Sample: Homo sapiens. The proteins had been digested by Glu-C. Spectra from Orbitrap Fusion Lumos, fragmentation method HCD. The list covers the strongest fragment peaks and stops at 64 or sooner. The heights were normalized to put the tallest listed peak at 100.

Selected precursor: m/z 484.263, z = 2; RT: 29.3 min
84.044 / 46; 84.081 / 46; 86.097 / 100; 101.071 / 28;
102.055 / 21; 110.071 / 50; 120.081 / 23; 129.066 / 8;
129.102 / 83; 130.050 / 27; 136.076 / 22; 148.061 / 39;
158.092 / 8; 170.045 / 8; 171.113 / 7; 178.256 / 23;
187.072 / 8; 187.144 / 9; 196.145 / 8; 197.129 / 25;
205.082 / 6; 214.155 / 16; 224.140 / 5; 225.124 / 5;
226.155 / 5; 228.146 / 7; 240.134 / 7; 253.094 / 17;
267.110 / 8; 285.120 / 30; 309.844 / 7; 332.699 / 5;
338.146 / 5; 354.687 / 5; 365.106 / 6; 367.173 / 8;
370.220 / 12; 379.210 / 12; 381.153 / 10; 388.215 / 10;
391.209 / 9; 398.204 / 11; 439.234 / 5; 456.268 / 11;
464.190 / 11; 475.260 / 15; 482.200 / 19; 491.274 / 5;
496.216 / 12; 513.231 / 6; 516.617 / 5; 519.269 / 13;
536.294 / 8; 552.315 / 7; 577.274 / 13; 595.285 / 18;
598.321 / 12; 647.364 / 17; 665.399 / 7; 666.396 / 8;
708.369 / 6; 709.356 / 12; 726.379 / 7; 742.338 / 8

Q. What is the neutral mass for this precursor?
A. The expression (m/z − 1.00728) × 2 evaluates to 966.511 Da.

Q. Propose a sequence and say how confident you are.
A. QIQSLLHE
ID confidence: very high, 99%
Not ruled out: nothing close

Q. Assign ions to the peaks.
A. [(84.044, "imm(E-18)"), (86.097, "imm(L/I)"), (101.071, "a1"), (102.055, "imm(E)"), (110.071, "imm(H)"), (130.050, "y1-18"), (148.061, "y1"), (214.155, "a2"), (224.140, "b2-18"), (225.124, "b2-17"), (267.110, "y2-18"), (285.120, "y2"), (354.687, "y6-18^2"), (398.204, "y3"), (439.234, "b4-18"), (475.260, "precursor-18^2"), (552.315, "b5-18"), (598.321, "y5"), (665.399, "b6-18"), (708.369, "y6-18"), (709.356, "y6-17"), (726.379, "y6")]

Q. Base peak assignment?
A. Ion imm(L/I) is the peak at m/z 86.097: the immonium ion of leucine or isoleucine.